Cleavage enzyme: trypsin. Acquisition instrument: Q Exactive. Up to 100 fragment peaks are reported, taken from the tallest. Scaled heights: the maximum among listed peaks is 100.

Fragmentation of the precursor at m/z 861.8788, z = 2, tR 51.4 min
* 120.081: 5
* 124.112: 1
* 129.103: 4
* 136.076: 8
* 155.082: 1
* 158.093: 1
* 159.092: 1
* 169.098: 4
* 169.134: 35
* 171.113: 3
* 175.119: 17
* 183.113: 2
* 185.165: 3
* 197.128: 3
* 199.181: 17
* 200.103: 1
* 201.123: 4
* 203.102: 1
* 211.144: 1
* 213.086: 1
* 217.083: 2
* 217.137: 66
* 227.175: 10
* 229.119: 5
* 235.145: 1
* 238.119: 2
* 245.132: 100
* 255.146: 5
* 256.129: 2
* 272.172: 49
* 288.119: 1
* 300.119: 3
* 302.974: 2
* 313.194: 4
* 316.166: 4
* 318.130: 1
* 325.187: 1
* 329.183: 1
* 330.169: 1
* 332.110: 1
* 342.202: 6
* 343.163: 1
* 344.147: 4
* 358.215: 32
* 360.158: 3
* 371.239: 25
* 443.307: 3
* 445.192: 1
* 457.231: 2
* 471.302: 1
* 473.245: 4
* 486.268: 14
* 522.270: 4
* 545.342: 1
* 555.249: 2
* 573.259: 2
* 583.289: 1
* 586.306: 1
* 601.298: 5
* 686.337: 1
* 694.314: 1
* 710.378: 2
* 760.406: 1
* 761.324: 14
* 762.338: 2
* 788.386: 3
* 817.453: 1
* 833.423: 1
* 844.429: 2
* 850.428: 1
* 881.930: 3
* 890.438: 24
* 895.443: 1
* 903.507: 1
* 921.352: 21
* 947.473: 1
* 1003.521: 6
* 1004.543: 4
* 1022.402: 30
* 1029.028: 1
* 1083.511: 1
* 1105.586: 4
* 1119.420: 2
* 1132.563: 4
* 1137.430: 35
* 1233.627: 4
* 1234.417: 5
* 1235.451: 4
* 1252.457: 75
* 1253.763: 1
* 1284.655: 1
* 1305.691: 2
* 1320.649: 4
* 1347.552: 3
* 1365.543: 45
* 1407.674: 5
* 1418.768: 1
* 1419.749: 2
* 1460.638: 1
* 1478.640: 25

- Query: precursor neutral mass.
  Computed: 1721.743 Da. Method: (m/z − 1.00728) × 2.

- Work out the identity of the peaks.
  175.119	y1
272.172	y2
371.239	y3
486.268	y4
601.298	y5
761.324	y6
921.352	y7
1022.402	y8
1137.430	y9
1252.457	y10
1365.543	y11
245.132	b2
358.215	b3
471.302	b4
158.093	y1-NH3
255.146	y2-NH3
583.289	y5-H2O
1119.420	y9-H2O
217.137	a2
443.307	a4
169.134	internal VP-CO
197.128	internal VP
199.181	internal LL-CO
201.123	internal LD-CO
217.083	internal DT
227.175	internal LL
229.119	internal LD
332.110	internal DDT
342.202	internal LLD
344.147	internal LDD
445.192	internal LDDT
457.231	internal LLDD
473.245	internal MLLD

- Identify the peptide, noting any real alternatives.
  LMLLDDTC(cam)C(cam)DDVPR
Reliability: very high
Alternative assignments: none

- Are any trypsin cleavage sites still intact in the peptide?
  No missed sites.

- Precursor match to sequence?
  m/z (calc) = 861.8784; error = +0.4 ppm.

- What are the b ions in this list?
  b2, b3 and b4.